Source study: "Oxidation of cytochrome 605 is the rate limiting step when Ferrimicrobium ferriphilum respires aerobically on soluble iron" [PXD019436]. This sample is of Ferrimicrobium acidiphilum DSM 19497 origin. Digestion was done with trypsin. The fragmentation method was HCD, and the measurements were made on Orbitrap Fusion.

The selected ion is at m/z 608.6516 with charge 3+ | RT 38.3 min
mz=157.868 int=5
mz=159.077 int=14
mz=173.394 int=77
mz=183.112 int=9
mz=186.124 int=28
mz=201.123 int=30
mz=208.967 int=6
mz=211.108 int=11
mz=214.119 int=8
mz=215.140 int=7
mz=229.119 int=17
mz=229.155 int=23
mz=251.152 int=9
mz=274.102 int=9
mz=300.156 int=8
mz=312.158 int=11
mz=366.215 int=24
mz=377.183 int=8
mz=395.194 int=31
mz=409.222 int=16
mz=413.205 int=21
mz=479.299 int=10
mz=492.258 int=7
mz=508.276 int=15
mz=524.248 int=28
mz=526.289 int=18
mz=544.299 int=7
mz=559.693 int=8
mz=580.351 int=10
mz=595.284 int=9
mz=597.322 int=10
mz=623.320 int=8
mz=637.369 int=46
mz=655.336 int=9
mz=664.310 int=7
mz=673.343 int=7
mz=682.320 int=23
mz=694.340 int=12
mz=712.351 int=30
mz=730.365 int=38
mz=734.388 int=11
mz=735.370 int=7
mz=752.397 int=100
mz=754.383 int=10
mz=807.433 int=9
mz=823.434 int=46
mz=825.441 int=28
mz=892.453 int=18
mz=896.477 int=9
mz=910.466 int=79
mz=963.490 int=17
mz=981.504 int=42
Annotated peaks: 229.155 is y2 +PL, 366.215 is y3 +H, 479.299 is y4 +L, 580.351 is y5 +T, 637.369 is y6 +G, 752.397 is y7 +D, 823.434 is y8 +A, 910.466 is y9 +S, 981.504 is y10 +A, 229.119 is b2 +EV, 544.299 is b5 +TTI, 673.343 is b6 +E, 730.365 is b7 +G, 734.388 is y7-H2O, 892.453 is y9-H2O, 963.490 is y10-H2O, 211.108 is b2-H2O, 312.158 is b3-H2O, 413.205 is b4-H2O, 526.289 is b5-H2O, 655.336 is b6-H2O, 712.351 is b7-H2O, 825.441 is b8-H2O, 896.477 is b9-H2O, 201.123 is a2, 159.077 is internal-AS, 215.140 is internal-TI, 251.152 is internal-LH, 274.102 is internal-SAD, 300.156 is internal-IEG, 409.222 is internal-GTLH
Top candidate: EVTTIEGLASADGTLHPL
Confidence: 0.99
PTMs: none; Chemical formula: C79H130N20O29; Calculated monoisotopic mass: 1822.9313 Da; Mass error: +0.9 ppm; Explained intensity: 69%; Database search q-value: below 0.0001; Organism: Ferrimicrobium acidiphilum; Observed mass: 1822.933 Da; Order not shown by the fragments: E1-V2, T3-I5, P17-L18